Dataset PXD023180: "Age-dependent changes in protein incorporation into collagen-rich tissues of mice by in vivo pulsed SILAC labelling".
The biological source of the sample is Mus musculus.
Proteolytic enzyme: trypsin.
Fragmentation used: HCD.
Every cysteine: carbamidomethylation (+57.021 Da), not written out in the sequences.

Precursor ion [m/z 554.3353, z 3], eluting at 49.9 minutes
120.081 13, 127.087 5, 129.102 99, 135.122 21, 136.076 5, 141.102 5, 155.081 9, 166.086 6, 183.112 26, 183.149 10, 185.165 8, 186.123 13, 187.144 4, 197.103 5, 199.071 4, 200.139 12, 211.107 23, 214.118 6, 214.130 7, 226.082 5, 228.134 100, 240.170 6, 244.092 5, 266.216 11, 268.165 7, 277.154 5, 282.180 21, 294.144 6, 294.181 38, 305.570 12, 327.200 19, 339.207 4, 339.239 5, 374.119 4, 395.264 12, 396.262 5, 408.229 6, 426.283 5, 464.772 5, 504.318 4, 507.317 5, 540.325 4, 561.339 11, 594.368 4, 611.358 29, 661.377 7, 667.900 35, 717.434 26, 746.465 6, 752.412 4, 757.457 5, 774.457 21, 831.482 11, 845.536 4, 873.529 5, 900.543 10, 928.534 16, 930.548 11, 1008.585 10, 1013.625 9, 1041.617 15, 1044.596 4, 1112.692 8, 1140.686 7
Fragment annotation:
228.134	b2
294.181	y2
667.900	y13^2
611.358	y12^2
717.434	y14^2
211.107	b2-17
774.457	y15^2
327.200	b3
120.081	immonium F
186.123	internal NV-28
200.139	a2
561.339	y5
1008.585	y10
155.081	internal PG
268.165	internal GPI
214.130	internal GR
166.086	y1
214.118	internal NV
396.262	internal GPIK
127.087	internal PG-28
426.283	internal VLGR
339.239	internal PIK
277.154	y2-17
757.457	y7
504.318	y4
ID: LNVLGRPGPPVGPIKF [0.99]
Modifications: none
Elemental formula: C79H129N21O18
Precursor mass error: +1.0 ppm
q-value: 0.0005
Measured neutral mass: 1659.984 Da
Cleavage: one end was not made by the enzyme
Residues whose order the peaks leave open: G5-R6, P7-P9, P10-V11, P13-I14